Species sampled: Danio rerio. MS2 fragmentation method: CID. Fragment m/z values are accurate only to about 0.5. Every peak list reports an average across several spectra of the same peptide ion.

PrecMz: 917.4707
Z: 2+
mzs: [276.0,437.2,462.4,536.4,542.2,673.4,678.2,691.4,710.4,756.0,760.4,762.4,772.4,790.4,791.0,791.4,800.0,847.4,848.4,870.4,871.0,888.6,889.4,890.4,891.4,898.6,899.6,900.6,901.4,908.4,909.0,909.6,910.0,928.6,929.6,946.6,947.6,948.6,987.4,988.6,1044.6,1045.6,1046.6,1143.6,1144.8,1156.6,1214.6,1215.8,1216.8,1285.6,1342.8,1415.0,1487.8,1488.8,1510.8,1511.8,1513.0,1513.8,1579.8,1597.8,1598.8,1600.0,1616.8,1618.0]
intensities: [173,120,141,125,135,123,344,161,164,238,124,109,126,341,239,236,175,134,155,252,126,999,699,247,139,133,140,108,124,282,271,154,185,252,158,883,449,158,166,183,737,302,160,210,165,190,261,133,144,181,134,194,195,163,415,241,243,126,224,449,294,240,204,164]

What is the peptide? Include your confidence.
HVSPAGAAVGVPLSEDEAK
How sure: 99%

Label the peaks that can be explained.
[(888.6, "y8"), (946.6, "b11"), (1044.6, "y10"), (889.4, "y8 isotope"), (1597.8, "y17"), (947.6, "b11 isotope"), (1510.8, "y16"), (678.2, "y6"), (790.4, "b9"), (1045.6, "y10 isotope"), (908.4, "precursor-H2O++"), (1214.6, "y12"), (870.4, "y8-H2O"), (928.6, "b11-H2O"), (1511.8, "y16 isotope"), (756.0, "y16++"), (791.4, "y7"), (1579.8, "y17-H2O"), (1143.6, "y11"), (1616.8, "b17"), (1487.8, "b16"), (1156.6, "b13"), (1285.6, "y13"), (987.4, "y9"), (1618.0, "b17 isotope"), (1488.8, "b16 isotope"), (691.4, "b8"), (929.6, "b11-H2O isotope"), (847.4, "b10"), (1342.8, "y14"), (772.4, "b9-H2O"), (673.4, "b8-H2O"), (762.4, "a9")]

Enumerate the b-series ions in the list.
b8, b9, b10, b11, b13, b16 and b17.